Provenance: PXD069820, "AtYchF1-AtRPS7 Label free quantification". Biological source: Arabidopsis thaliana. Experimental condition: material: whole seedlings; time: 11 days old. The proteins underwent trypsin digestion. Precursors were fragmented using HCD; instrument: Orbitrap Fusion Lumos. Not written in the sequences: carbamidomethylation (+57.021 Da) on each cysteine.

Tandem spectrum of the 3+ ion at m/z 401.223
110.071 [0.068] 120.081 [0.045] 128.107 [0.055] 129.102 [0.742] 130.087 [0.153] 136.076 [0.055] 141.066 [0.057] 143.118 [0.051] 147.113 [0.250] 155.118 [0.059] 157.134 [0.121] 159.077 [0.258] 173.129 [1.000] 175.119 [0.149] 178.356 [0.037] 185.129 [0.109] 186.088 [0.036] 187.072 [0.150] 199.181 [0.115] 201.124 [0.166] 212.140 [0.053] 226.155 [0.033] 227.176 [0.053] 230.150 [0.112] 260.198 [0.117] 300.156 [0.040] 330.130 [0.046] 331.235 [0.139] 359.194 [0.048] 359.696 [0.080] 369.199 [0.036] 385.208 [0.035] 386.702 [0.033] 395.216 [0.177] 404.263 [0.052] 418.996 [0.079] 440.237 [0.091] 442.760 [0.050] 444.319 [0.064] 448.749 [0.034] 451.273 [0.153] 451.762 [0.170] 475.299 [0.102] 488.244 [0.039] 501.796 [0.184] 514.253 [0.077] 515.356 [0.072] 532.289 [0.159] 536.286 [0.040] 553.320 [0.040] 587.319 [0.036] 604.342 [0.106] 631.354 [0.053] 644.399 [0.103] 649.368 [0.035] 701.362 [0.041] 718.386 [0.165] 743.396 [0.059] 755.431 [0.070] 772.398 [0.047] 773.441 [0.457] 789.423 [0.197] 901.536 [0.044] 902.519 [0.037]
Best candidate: DALLANEATKR, 99%
Modifications: none
Chemical formula: C50H88N16O18
Theoretical neutral mass: 1200.6463 Da
Share of listed intensity explained: 24%
Backbone bonds with an ion: 8 of 10
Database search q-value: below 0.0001
Identified fragments:
159.077: a2
175.119: y1
187.072: b2
300.156: b3
359.696: y6(2+)
386.702: y7-17(2+)
395.216: y7(2+)
404.263: y3
451.762: y8(2+)
475.299: y4
587.319: y5-17
604.342: y5
701.362: y6-17
718.386: y6
772.398: y7-17
789.423: y7
Probably mixed in: TVTKEEALAIK [z=3] - y1 147.113, b2 201.124, y2 260.198, y3 331.235, y4 444.319, y5 515.356, y6 644.399, y7 773.441, y8 901.536